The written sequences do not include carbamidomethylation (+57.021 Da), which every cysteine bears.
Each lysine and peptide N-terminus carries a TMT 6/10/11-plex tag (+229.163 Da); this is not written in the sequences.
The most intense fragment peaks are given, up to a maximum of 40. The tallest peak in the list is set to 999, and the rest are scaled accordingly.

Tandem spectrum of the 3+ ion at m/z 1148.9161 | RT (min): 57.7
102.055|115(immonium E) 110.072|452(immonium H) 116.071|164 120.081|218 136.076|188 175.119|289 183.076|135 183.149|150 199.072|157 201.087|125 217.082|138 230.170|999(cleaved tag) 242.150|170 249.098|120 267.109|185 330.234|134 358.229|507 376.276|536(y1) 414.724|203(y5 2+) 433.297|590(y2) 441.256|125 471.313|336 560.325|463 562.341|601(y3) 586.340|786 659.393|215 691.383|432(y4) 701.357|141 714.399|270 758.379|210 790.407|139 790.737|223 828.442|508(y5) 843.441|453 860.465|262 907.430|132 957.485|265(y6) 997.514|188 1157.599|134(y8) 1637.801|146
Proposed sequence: EQEKCELQAALEEAEASLEHEEGK (prob. 45%) or EQEKCEIQAALEEAEASLEHEEGK (prob. 45%)

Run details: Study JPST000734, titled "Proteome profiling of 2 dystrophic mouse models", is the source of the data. Species: Mus musculus. The sample: strain: C57BL/6 background; material: tibialis anterior muscle; health: mixed: healthy and Duchenne muscular dystrophy models; time: 80 weeks of age; multiplexed genotypes: wild type, mdx, mdx52 (3 mice each); fraction: IEF fraction 17. The peptides come from proteins digested with trypsin. Instrument = Q Exactive; fragmentation = HCD.